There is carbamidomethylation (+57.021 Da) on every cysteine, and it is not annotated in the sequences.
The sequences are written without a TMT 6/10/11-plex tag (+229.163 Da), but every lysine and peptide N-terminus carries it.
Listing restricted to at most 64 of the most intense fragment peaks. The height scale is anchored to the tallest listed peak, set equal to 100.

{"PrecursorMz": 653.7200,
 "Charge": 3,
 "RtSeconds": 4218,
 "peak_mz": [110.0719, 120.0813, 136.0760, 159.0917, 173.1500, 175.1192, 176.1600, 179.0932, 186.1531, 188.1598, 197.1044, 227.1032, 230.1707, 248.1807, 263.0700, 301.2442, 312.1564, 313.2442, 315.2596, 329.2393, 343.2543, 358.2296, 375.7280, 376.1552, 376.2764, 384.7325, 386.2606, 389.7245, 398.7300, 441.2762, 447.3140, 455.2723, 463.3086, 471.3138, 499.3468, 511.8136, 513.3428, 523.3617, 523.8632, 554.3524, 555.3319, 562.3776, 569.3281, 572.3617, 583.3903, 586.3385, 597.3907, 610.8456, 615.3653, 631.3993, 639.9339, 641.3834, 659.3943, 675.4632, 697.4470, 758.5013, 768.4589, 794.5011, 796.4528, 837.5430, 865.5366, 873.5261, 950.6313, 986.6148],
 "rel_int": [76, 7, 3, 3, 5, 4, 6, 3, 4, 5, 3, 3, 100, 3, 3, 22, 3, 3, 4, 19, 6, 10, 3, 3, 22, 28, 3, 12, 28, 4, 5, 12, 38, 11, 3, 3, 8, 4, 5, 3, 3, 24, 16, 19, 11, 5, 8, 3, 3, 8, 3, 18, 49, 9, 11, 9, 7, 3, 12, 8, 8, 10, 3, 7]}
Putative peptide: QITSHLLDM[Oxidation]LVSK
Confidence in the match: secure, 99%
Other possibilities: -
Molecular formula: C81[13C]8H153N19[15N]2O25S | Calculated monoisotopic mass: 1958.1276 Da | Error: +5.4 ppm | Matched intensity: 69% | Bond coverage: 12 of 12 | Neutral mass: 1958.138 Da
Interpreted peaks: 110.0719 imm H, 230.1707 intact tag, 263.0700 int DM[Oxidation], 358.2296 b1, 376.1552 int LDM[Oxidation], 376.2764 y1, 389.7245 b5-H2O^2+, 398.7300 b5^2+, 455.2723 b6^2+, 463.3086 y2, 471.3138 b2, 511.8136 b7^2+, 554.3524 b3-H2O, 555.3319 b3-NH3, 562.3776 y3, 569.3281 b8^2+, 572.3617 b3, 631.3993 a4, 641.3834 b4-H2O, 659.3943 b4, 675.4632 y4, 758.5013 y5-CH4SO, 768.4589 a5, 796.4528 b5, 873.5261 y6-CH4SO, 986.6148 y7-CH4SO

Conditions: Sampled organism(s): Mus musculus. Peptides were generated by digestion with trypsin. Instrument used: Q Exactive HF.